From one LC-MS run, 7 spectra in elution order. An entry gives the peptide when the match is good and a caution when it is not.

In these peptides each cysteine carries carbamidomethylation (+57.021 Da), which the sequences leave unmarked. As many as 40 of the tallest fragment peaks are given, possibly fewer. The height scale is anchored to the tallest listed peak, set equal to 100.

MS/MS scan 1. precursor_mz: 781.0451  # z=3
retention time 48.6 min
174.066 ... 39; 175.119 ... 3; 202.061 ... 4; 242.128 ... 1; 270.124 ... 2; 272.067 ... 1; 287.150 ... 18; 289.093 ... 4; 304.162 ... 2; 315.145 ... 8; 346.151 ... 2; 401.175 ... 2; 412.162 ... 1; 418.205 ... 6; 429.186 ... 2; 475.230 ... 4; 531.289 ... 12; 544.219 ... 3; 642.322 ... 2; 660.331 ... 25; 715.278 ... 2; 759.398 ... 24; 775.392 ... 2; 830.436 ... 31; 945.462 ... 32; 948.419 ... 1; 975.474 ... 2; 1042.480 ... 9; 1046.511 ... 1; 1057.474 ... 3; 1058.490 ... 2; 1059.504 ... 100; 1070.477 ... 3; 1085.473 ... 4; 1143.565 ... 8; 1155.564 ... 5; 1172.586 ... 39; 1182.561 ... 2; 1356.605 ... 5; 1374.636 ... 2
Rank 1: SFQIDHGYHIPAAEVAETEAR (0.90)
Assigned peaks: y1 175.12, y7 775.39, y9 975.47, y10 1046.51, y11 1143.57, b8 948.42, b9 1085.47

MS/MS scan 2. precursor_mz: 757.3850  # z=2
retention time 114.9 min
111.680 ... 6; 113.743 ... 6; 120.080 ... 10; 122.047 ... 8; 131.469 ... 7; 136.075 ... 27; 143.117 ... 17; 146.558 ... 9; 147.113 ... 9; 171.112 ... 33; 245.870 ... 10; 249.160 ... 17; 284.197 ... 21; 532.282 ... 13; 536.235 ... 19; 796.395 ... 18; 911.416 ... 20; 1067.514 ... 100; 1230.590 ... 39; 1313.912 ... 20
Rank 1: VALYGVDFLMEEK (0.99)
Assigned peaks: y1 147.11, y4 536.24, y6 796.40, y7 911.42, y9 1067.51, y10 1230.59, b2 171.11, b3 284.20, a2 143.12, F immonium 120.08, Y immonium 136.08

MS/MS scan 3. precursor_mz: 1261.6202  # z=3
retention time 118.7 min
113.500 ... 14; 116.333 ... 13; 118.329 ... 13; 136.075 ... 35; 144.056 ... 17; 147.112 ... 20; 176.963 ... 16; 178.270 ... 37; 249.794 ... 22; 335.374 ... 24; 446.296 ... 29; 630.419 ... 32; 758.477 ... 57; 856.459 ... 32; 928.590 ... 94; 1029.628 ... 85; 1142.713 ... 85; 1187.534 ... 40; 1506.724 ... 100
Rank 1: GNYNLGGEQSGHIVM(ox)MDYNTTGDGLLTGIQLASVIK (0.35); GNYNLGGEQSGHIVMM(ox)DYNTTGDGLLTGIQLASVIK (0.25)
Assigned peaks for the leading candidate: y1 147.11, y4 446.30, y6 630.42, y7 758.48, y9 928.59, y10 1029.63, y11 1142.71, Y immonium 136.08

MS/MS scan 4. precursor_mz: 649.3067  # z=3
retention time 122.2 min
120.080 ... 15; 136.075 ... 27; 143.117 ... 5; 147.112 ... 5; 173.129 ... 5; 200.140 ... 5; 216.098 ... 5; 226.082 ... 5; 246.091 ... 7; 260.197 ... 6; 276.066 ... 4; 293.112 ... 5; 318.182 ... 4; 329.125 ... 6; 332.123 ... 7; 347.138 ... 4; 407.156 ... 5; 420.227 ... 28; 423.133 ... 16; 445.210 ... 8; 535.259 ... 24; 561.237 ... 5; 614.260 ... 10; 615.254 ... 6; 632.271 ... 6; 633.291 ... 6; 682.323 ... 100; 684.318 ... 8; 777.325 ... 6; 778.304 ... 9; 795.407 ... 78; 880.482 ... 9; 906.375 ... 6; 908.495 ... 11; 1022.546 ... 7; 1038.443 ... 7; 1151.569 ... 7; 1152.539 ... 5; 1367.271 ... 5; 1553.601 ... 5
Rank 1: MNTVDAYENLLFDCLK (0.99)
Assigned peaks: y1 147.11, y2 260.20, y3 420.23, y4 535.26, y5 682.32, y6 795.41, y7 908.50, y8 1022.55, y9 1151.57, b2 246.09, b3 347.14, b5 561.24, b6 632.27, b3-H2O 329.13, b6-H2O 614.26, b6-NH3 615.25, b7-H2O 777.33, b7-NH3 778.30, b8-H2O 906.38, int(NT) 216.10, int(DC) 276.07, int(YE) 293.11, int(YEN) 407.16, int(FDC) 423.13, F immonium 120.08, Y immonium 136.08

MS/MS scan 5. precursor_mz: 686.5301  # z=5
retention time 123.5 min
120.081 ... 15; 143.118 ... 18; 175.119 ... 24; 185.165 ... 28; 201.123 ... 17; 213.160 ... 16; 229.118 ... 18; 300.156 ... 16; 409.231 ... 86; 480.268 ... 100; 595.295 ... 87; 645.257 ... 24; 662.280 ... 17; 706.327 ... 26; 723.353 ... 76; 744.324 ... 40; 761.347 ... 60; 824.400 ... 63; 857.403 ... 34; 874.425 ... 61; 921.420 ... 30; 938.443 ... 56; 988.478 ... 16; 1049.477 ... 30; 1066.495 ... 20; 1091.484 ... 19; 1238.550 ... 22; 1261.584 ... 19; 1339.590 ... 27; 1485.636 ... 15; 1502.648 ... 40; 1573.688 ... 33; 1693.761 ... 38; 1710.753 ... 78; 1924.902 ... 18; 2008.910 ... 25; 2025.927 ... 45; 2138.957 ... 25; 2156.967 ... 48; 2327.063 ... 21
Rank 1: VLNDDFGLVEGLMTTIHAYTGDQNTQDAPHR (0.99)
Assigned peaks: y1 175.12, y3 409.23, y4 480.27, y5 595.30, y6 723.35, y7 824.40, y8 938.44, y9 1066.50, y11 1238.55, y12 1339.59, y13 1502.65, y14 1573.69, y15 1710.75, y17 1924.90, y18 2025.93, y19 2156.97, y21 2327.06, b2 213.16, b7 761.35, b8 874.43, y6-NH3 706.33, y8-NH3 921.42, y9-NH3 1049.48, y13-NH3 1485.64, y18-NH3 2008.91, y19-H2O 2138.96, b7-NH3 744.32, b8-NH3 857.40, a2 185.17, int(VE-CO) 201.12, int(VE) 229.12, int(EGL) 300.16, F immonium 120.08

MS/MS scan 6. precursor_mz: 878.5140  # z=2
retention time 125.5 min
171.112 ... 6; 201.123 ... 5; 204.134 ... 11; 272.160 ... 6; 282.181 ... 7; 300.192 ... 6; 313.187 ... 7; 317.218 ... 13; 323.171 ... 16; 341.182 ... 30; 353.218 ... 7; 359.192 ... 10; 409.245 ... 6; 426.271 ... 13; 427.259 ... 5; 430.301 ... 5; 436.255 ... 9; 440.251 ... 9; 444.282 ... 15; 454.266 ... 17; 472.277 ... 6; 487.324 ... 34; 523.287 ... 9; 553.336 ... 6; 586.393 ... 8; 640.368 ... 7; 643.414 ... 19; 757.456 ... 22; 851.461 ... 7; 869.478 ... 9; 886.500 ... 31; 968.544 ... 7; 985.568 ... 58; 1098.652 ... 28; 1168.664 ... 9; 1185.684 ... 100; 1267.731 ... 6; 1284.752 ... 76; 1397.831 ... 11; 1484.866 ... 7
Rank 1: LGTSIVSIVENGVGLLGK (0.99)
Assigned peaks: y2 204.13, y3 317.22, y4 430.30, y5 487.32, y6 586.39, y7 643.41, y8 757.46, y9 886.50, y10 985.57, y11 1098.65, y12 1185.68, y13 1284.75, y14 1397.83, y15 1484.87, b2 171.11, b3 272.16, b4 359.19, b5 472.28, y3-NH3 300.19, y9-NH3 869.48, y10-NH3 968.54, y12-NH3 1168.66, y13-NH3 1267.73, b4-H2O 341.18, b5-H2O 454.27, b6-H2O 553.34, b7-H2O 640.37, a5 444.28, int(SI) 201.12

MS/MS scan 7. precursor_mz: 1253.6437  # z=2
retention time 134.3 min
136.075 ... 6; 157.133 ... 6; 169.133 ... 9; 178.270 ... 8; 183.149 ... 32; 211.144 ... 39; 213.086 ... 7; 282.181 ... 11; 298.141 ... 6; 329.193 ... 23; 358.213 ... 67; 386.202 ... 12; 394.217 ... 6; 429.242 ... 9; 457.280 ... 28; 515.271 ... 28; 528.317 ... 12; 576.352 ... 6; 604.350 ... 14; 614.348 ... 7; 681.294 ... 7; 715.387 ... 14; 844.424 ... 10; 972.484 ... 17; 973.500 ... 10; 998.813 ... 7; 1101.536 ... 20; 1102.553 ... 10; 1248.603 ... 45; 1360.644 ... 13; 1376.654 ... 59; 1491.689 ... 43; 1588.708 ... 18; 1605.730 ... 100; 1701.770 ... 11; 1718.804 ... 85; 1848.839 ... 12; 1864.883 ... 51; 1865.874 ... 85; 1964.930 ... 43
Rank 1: AIPIFVFLNDQFEQETVWGPR (0.99)
Assigned peaks: y3 329.19, y4 515.27, y5 614.35, y6 715.39, y7 844.42, y8 972.48, y9 1101.54, y10 1248.60, y11 1376.65, y12 1491.69, y13 1605.73, y14 1718.80, y15 1865.87, y16 1964.93, b3 282.18, y13-NH3 1588.71, y14-NH3 1701.77, y15-NH3 1848.84, a2 157.13, int(IP-CO) 183.15, int(IP) 211.14, int(PIF) 358.21, int(PIFV) 457.28, int(PIFVF) 604.35

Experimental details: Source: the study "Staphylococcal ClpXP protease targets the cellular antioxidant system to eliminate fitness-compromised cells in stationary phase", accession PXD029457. Species: Staphylococcus aureus. The study asks how Staphylococcus aureus maintains population fitness in stationary phase after growth with excess glucose, proposing that acetate-induced protein damage triggers ClpXP-dependent cell death by degrading antioxidant capacity. Proteomes of a clpP mutant and wild type were compared in stationary phase, with three biological replicates per group. 100 µg protein reduced (DTT), alkylated (iodoacetamide), trypsin digested, C18 cleaned; 500 ng on 50 cm PepMap C18 nanoLC, 155 min gradient; Orbitrap Fusion Lumos DDA, HCD, MS1 120k, MS2 30k. Protease: trypsin. Instrument for these spectra: Orbitrap Fusion Lumos.